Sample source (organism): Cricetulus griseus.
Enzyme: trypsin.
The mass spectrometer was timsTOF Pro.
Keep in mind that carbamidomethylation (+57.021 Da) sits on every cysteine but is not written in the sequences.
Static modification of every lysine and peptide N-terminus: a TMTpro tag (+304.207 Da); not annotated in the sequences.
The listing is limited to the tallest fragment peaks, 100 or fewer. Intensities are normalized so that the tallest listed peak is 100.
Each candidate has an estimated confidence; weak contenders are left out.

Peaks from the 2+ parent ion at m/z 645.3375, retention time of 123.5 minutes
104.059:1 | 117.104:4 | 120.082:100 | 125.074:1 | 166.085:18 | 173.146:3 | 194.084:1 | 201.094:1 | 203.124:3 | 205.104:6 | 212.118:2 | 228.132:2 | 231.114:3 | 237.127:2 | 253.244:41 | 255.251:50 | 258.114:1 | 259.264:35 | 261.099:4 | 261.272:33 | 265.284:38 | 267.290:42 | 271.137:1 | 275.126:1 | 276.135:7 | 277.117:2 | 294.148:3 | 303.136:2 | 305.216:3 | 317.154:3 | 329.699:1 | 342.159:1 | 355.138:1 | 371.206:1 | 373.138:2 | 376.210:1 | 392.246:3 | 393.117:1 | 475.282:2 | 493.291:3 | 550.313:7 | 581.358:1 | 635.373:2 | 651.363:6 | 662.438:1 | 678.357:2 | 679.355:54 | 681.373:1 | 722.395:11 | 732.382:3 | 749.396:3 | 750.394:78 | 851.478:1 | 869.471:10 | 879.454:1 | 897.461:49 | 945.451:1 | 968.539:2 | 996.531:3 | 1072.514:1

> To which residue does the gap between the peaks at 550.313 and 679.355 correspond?
The spacing comes out at 129.042. That corresponds to glutamate (E), residue mass 129.043.

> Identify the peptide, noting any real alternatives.
1. STGEAFVQF: 0.99

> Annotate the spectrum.
166.085 [y1]; 294.148 [y2]; 392.246 [b1]; 493.291 [b2]; 550.313 [b3]; 679.355 [b4]; 750.394 [b5]; 897.461 [b6]; 996.531 [b7]; 276.135 [y2-H2O]; 277.117 [y2-NH3]; 475.282 [b2-H2O]; 732.382 [b5-H2O]; 879.454 [b6-H2O]; 651.363 [a4]; 722.395 [a5]; 869.471 [a6]; 968.539 [a7]; 228.132 [int VQ]; 120.082 [immonium F]; 305.216 [intact tag]

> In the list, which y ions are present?
y1 and y2.

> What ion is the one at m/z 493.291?
m/z 493.291 is b2: the first 2 residues (ST), charge 1+.